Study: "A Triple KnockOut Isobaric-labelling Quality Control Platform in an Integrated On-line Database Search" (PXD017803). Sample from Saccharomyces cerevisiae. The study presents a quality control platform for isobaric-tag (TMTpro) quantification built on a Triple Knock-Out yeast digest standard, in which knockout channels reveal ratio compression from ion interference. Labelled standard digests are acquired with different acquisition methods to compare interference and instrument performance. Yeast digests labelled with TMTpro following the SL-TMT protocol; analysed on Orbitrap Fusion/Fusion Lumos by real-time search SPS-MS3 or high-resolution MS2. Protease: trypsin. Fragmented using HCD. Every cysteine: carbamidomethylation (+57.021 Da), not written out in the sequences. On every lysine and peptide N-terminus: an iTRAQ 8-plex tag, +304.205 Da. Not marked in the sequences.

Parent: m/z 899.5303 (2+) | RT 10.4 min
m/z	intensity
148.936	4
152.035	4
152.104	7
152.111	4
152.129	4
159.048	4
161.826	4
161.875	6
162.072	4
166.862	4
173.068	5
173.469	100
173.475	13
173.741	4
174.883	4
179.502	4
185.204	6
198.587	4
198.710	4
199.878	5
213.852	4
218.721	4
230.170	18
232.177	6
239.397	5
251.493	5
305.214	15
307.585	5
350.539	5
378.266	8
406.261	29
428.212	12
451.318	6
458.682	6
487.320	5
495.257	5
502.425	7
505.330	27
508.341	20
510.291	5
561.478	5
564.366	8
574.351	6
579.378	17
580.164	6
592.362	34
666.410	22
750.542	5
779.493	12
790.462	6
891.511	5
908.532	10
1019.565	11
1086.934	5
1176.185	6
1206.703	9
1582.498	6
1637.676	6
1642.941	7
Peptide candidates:
1) TVSPTTQISAGK, secure
Mods: only the fixed ones
Molecular formula: C64[13C]14H136N20[15N]2O25
Precursor error: +0.2 ppm
Bond coverage: 10 of 11
Source protein: PAB1-binding protein 1 (PBP1, P53297)
Order not fixed by the main ion series: P4-T5
Peak labels: b3 (592.362), b1 (406.261), b2 (505.330), y4 (666.410), y2 (508.341), y3 (579.378), cleaved tag (305.214), int. PTTQ (428.212), y5 (779.493), b7 (1019.565), y9 (1206.703), a3 (564.366), a1 (378.266), b3-H2O (574.351), y1 (451.318), b5 (790.462), b2-H2O (487.320), b6 (891.511)